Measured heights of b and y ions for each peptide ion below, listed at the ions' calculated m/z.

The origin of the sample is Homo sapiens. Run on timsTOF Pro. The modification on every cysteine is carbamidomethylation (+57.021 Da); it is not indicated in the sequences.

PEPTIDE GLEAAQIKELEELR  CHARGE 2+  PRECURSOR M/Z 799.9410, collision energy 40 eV
300.155 [82](b3) 371.193 [100](b4) 442.230 [44](b5) 546.288 [46](y4)
570.288 [59](b6) 659.372 [60](y5) 683.372 [70](b7) 788.415 [47](y6)
811.467 [71](b8) 916.510 [48](y7) 940.510 [68](b9) 1029.594 [59](y8)
1157.652 [71](y9)

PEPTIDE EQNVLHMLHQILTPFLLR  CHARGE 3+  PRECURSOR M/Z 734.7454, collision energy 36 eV
258.108 [50](b2) 323.208 [72](y5++) 372.151 [66](b3) 401.287 [29](y3)
471.220 [37](b4) 548.355 [45](y4) 551.777 [62](b9++) 615.806 [79](b10++)
619.374 [81](y10++) 645.408 [23](y5) 672.348 [78](b11++) 675.916 [79](y11++)
721.363 [59](b6) 728.890 [100](b12++) 741.437 [40](y12++) 746.456 [45](y6)
809.966 [58](y13++) 852.403 [34](b7) 859.540 [55](y7) 866.508 [73](y14++)
916.042 [69](y15++) 965.487 [55](b8) 972.624 [28](y8) 973.064 [63](y16++)
1037.093 [46](y17++) 1100.683 [17](y9) 1102.546 [6](b9) 1237.742 [32](y10)
1350.826 [24](y11)

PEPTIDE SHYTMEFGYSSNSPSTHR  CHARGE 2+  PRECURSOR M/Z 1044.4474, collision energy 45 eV
489.209 [8](b4) 684.342 [9](y6) 798.385 [100](y7) 885.417 [3](y8)
1192.534 [4](y11) 1290.510 [43](b11) 1404.552 [6](b12)

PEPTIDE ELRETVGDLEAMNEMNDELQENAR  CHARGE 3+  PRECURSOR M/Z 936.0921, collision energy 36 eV
246.156 [90](y2) 360.199 [50](y3) 489.242 [14](y4) 544.752 [65](y9++)
571.788 [100](b10++) 607.307 [79](b11++) 617.300 [46](y5) 629.325 [39](b5)
672.827 [48](b12++) 728.394 [42](b6) 730.384 [37](y6) 731.815 [51](y12++)
785.415 [60](b7) 794.370 [85](b14++) 832.854 [39](y14++) 859.427 [28](y7)
859.890 [16](b15++) 900.442 [35](b8) 974.425 [36](b17++) 974.454 [30](y8)
1013.526 [21](b9) 1039.941 [54](y18++) 1088.497 [37](y9) 1089.475 [32](y19++)
1142.569 [21](b10) 1159.517 [75](b20++) 1213.606 [24](b11) 1219.537 [30](y10)
1344.646 [29](b12)

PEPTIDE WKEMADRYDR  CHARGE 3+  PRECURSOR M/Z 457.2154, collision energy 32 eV
288.136 [71](b4++) 362.672 [74](y5++) 398.191 [98](y6++) 453.209 [56](y3)
463.711 [100](y7++) 528.232 [92](y8++) 592.280 [85](y9++) 926.415 [30](y7)

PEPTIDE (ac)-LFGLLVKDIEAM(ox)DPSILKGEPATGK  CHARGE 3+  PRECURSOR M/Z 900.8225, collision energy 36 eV
730.377 [64](y14++) 886.959 [77](y17++) 900.515 [100](y9) 1114.596 [56](y21++)
1163.124 [70](b21++) 1170.677 [30](b10) 1171.138 [79](y22++)

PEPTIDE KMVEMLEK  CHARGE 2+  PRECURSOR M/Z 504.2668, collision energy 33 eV
389.239 [29](y3) 520.280 [62](y4) 619.294 [40](b5) 649.323 [88](y5)
748.391 [80](y6) 861.421 [100](b7) 879.431 [53](y7)

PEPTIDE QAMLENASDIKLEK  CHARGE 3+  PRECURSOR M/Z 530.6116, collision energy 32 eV
276.155 [91](y2) 331.143 [90](b3) 389.239 [64](y3) 444.228 [56](b4)
509.282 [100](y9++) 517.334 [40](y4) 573.270 [32](b5) 630.346 [62](y11++)
630.419 [90](y5) 745.445 [38](y6) 832.477 [37](y7) 903.515 [60](y8)
1017.557 [39](y9) 1146.600 [32](y10)

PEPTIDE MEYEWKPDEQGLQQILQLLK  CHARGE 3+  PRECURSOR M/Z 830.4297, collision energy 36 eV
260.197 [96](y2) 261.090 [53](b2) 373.281 [35](y3) 424.154 [65](b3)
428.287 [55](y7++) 482.715 [6](b7++) 501.340 [24](y4) 548.858 [44](y9++)
553.196 [31](b4) 614.424 [34](y5) 697.290 [53](b11++) 727.508 [34](y6)
739.276 [42](b5) 753.832 [100](b12++) 811.959 [37](y14++) 855.566 [40](y7)
867.371 [63](b6) 876.007 [31](y15++) 881.891 [77](b14++) 969.046 [28](y16++)
983.625 [44](y8) 1033.568 [72](y17++) 1079.450 [26](b8) 1096.709 [13](y9)
1115.099 [53](y18++) 1115.546 [30](b18++) 1153.730 [61](y10) 1172.088 [49](b19++)
1208.493 [21](b9) 1336.551 [46](b10)

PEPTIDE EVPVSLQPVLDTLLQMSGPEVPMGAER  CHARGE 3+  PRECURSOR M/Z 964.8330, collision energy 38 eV
326.171 [12](b3) 425.239 [73](b4) 512.271 [67](b5) 625.356 [63](b6)
630.789 [62](y12++) 660.313 [100](y6) 694.818 [58](y13++) 753.414 [65](b7)
759.382 [48](y7) 807.903 [58](y15++) 858.426 [59](y16++) 985.477 [17](y9)
1042.499 [23](y10) 1062.619 [55](b10) 1129.531 [52](y11) 1260.571 [86](y12)
1278.694 [43](b12)

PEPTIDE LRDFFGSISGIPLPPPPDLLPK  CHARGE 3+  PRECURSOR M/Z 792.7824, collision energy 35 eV
390.237 [78](y7++) 487.289 [100](y9++) 540.777 [8](b10++) 592.358 [52](y11++)
597.319 [57](b11++) 645.846 [52](b12++) 679.356 [62](b5) 736.378 [46](b6)
779.466 [54](y7) 823.410 [41](b7) 847.967 [73](b16++) 876.519 [45](y8)
936.494 [21](b8) 973.572 [12](y9) 1023.526 [83](b9) 1080.547 [55](b10)
1183.708 [26](y11) 1193.631 [21](b11) 1403.768 [38](b13)

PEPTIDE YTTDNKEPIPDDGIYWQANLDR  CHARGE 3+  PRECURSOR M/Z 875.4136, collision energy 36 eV
403.230 [25](y3) 451.728 [4](y7++) 475.217 [100](b8++) 481.193 [26](b4)
517.273 [26](y4) 533.259 [56](y8++) 588.310 [35](y5) 716.369 [27](y6)
723.331 [23](b6) 723.823 [24](b13++) 780.365 [43](b14++) 781.865 [24](y13++)
861.896 [38](b15++) 886.934 [57](y15++) 902.448 [25](y7) 949.426 [10](b8)
1018.965 [41](b17++) 1054.484 [26](b18++) 1062.510 [16](b9) 1065.511 [33](y8)
1231.085 [34](y21++) 1274.590 [33](b11) 1562.723 [18](y13)

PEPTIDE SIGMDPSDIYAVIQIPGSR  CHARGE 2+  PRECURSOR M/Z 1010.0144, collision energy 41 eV
389.185 [100](b4) 416.225 [82](y4) 504.212 [60](b5) 529.309 [22](y5)
657.368 [73](y6) 770.452 [52](y7) 803.324 [42](b8) 869.520 [66](y8)
916.408 [78](b9) 940.557 [46](y9) 1103.621 [35](y10) 1150.509 [23](b11)
1362.661 [73](b13) 1515.817 [35](y14)